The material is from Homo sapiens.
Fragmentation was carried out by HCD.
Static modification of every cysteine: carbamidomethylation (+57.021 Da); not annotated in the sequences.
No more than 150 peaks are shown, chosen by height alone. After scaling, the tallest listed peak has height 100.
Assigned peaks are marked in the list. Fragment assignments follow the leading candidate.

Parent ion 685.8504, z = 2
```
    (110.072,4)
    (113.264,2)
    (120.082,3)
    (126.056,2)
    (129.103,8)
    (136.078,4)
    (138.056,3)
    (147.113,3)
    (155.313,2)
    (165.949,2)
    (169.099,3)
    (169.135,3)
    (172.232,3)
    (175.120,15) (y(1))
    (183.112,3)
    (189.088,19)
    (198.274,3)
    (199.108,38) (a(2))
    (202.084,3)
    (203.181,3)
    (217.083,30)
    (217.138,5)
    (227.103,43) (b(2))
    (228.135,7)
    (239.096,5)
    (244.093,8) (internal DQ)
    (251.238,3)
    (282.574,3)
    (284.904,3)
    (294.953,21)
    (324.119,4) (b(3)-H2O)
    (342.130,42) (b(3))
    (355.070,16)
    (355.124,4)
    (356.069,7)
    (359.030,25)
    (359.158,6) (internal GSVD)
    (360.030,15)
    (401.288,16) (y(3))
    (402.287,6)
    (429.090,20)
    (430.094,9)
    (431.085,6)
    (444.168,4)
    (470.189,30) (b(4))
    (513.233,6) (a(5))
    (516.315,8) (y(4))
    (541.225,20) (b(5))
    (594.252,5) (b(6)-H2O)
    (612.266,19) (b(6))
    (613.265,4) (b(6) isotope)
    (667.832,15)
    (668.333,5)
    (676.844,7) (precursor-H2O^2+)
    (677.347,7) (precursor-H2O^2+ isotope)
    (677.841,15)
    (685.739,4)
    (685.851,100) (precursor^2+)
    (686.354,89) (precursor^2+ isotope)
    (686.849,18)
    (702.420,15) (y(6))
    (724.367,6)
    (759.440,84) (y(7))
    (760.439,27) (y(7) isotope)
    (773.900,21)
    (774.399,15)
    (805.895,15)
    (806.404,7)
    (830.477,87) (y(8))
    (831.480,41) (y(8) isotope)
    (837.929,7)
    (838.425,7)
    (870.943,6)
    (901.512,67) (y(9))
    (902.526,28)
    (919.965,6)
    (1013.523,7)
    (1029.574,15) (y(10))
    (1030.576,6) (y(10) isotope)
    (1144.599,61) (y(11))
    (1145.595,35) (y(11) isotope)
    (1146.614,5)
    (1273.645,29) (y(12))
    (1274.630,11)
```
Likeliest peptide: PEDQAAGSVDILR (0.99)
Modifications: none
Formula: C57H95N17O22
Monoisotopic mass: 1369.6838 Da
Mass error: +1.8 ppm
Bonds covered: 10 of 12
Protein: Tuftelin (TUFT1, Q9NNX1)
Protein positions: 15-27
Species: Homo sapiens
Neutral mass: 1369.686 Da
Residues whose order the peaks leave open: S8-V9